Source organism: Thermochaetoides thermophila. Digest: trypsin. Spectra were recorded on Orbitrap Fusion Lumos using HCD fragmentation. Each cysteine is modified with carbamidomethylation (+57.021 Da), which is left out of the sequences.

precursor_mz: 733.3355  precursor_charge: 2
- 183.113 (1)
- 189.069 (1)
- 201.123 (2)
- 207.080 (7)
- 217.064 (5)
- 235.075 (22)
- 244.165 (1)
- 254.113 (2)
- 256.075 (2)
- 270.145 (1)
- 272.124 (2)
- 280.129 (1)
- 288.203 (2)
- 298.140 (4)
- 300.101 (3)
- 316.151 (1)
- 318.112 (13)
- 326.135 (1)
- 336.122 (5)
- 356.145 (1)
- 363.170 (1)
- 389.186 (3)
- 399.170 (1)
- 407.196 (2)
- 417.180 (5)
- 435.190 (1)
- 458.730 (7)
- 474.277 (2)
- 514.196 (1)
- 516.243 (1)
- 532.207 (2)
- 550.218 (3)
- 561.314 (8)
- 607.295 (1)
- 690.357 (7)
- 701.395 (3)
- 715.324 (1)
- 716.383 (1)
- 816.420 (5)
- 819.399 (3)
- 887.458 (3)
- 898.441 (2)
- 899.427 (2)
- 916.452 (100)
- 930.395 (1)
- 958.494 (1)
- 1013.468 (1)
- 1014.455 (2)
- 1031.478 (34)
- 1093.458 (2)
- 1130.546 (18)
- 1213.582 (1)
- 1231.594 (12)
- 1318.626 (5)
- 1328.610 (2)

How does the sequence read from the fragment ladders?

Precursor neutral mass is 1464.656 Da (m/z 733.3355, charge state 2+).

y ions: C-terminus first, starting mass water plus a proton (19.018):
y2 288.203: +269.185 = possibly L/I + R
y4 561.314: +273.111 = possibly C(+57.02) + L/I, or S + W
y5 690.357: +129.043 = E
y6 819.399: +129.042 = E
y7 916.452: +97.053 = P
y8 1031.478: +115.026 = D
y9 1130.546: +99.068 = V
y10 1231.594: +101.048 = T
y11 1318.626: +87.032 = S
Taking the last y ion from MH+ leaves 147.04 = M(+15.99)

b ions in order from the N-terminus, measured from a proton (1.007):
b2 235.075: +234.068 = possibly M(+15.99) + S
b3 336.122: +101.047 = T
b4 435.190: +99.068 = V
b5 550.218: +115.028 = D

From these steps alone: M(ox)STVDPEE[273.111 Da][269.185 Da].

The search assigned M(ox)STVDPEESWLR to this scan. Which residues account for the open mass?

Gap 273.111 -> SW (273.111)
Gap 269.185 -> LR (269.185)
Calculated mass 1464.655 Da; observed 1464.656 Da.

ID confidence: firm
Ions assigned: 288.203 = y2, 561.314 = y4, 690.357 = y5, 819.399 = y6, 916.452 = y7, 458.730 = y7++, 1031.478 = y8, 516.243 = y8++, 1130.546 = y9, 1231.594 = y10, 1318.626 = y11, 235.075 = b2, 336.122 = b3, 435.190 = b4, 550.218 = b5, 898.441 = y7-H2O, 899.427 = y7-NH3, 1013.468 = y8-H2O, 1014.455 = y8-NH3, 1213.582 = y10-H2O, 607.295 = y10-H2O++, 217.064 = b2-H2O, 272.124 = b3-CH4SO, 318.112 = b3-H2O, 417.180 = b4-H2O, 532.207 = b5-H2O, 207.080 = a2, 407.196 = a4, 183.113 = int TV-H2O, 201.123 = int TV, 298.140 = int TVD-H2O, 316.151 = int TVD, 356.145 = int PEE